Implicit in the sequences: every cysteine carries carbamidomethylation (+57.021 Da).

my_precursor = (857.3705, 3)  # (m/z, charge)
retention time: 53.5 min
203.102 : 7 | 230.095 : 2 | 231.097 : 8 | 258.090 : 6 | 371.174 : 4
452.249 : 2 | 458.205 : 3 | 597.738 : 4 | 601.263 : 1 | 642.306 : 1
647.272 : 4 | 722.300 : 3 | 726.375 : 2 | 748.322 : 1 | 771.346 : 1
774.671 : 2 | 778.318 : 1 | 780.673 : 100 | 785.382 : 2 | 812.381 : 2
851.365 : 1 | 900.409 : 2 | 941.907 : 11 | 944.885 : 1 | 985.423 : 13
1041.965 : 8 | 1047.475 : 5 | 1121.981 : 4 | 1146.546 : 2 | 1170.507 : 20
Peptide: TEPCLSPEDEEHVFDAFDASFK
Match confidence: 99%
Alternatives: none
Calculated mass: 2569.0955 Da | Precursor mass error: -2.3 ppm | Matched intensity: 88% | Neutral mass: 2569.090 Da | Order not shown by the fragments: T1-E2, P7-D9, A16-D18, A19-K22
Assignments:
452.249  y4
785.382  y7
900.409  y8
1047.475  y9
1146.546  y10
642.306  y11^2
771.346  y13^2
941.907  y16^2
985.423  y17^2
1041.965  y18^2
1121.981  y19^2
748.322  y19^3
1170.507  y20^2
780.673  y20^3
231.097  b2
601.263  b5
203.102  a2
851.365  precursor-H2O^3
371.174  int(PCL)
458.205  int(PCLS)

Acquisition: Sample conditions: run type: standard. Ion dissociation was performed by HCD. Sample: chemically synthesised peptides.